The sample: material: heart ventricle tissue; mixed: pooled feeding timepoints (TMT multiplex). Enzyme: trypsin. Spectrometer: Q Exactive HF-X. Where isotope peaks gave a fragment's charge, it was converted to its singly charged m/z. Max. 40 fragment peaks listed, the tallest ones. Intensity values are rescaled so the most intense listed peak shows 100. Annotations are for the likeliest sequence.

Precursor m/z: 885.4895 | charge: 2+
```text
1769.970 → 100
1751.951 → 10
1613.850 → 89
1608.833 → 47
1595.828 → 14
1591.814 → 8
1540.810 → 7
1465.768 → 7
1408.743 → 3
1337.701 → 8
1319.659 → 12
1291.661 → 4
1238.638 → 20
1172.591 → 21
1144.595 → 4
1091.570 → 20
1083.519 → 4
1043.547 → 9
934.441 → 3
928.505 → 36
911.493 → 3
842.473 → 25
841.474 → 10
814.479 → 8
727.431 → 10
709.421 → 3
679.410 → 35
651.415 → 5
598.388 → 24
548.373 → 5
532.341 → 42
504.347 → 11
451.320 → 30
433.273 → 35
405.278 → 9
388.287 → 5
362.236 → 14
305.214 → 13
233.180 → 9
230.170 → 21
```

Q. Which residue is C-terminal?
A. It is lysine (K).

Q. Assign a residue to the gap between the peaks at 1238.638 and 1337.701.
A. The separation is 99.063, consistent with valine (V) at residue mass 99.068.

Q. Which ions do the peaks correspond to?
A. 305.21 is intact tag, 362.24 is b_1, 405.28 is a_2, 433.27 is b_2, 451.32 is y_1, 504.35 is a_3, 532.34 is b_3, 598.39 is y_2, 651.42 is a_4, 679.41 is b_4, 709.42 is y_3-H2O, 727.43 is y_3, 814.48 is a_5, 841.47 is y_4, 842.47 is b_5, 911.49 is b_6-H2O, 928.51 is y_5, 1043.55 is b_7, 1091.57 is y_6, 1144.60 is a_8, 1172.59 is b_8, 1238.64 is y_7, 1291.66 is a_9, 1319.66 is b_9, 1337.70 is y_8, 1408.74 is y_9, 1769.97 is precursor

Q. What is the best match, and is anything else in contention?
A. (tmtpro)-GAVFYSNEFK(tmtpro)
How sure: very high
Other contenders: none